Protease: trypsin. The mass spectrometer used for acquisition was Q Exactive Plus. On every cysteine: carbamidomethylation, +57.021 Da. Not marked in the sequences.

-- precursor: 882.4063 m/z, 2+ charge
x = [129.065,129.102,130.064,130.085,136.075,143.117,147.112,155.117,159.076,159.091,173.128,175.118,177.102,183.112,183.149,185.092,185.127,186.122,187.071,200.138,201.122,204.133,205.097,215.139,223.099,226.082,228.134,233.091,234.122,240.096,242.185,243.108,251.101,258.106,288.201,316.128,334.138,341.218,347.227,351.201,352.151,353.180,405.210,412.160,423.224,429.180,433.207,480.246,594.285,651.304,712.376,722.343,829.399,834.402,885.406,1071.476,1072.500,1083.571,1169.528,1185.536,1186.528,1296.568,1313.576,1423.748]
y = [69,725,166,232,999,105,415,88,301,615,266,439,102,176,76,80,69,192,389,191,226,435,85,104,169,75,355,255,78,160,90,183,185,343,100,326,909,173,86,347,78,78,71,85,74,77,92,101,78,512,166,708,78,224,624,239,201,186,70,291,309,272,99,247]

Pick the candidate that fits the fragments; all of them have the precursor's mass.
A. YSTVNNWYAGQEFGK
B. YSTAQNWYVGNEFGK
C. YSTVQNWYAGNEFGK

C, sequence YSTVQNWYAGNEFGK. Matched b and y ions per candidate: 7 for A, 8 for B and 13 for C.

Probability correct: 99%
Marked peaks: {"AG internal": 129.065, "y1-H2O+": 129.102, "y1-NH3+": 130.085, "immonium Y": 136.075, "y1+": 147.112, "immonium W": 159.091, "TV-CO internal": 173.128, "FG-CO internal": 177.102, "TV-H2O internal": 183.112, "y2-H2O+": 186.122, "VQ-CO internal": 200.138, "TV internal": 201.122, "y2+": 204.133, "FG internal": 205.097, "VQ internal": 228.134, "b2-H2O+": 233.091, "QN internal": 243.108, "b2+": 251.101, "b3-H2O+": 334.138, "y3+": 351.201, "b3+": 352.151, "b4-H2O+": 433.207, "y4+": 480.246, "y5+": 594.285, "y6+": 651.304, "y7+": 722.343, "y8+": 885.406, "y9+": 1071.476, "y10+": 1185.536, "y11-NH3+": 1296.568, "y11+": 1313.576}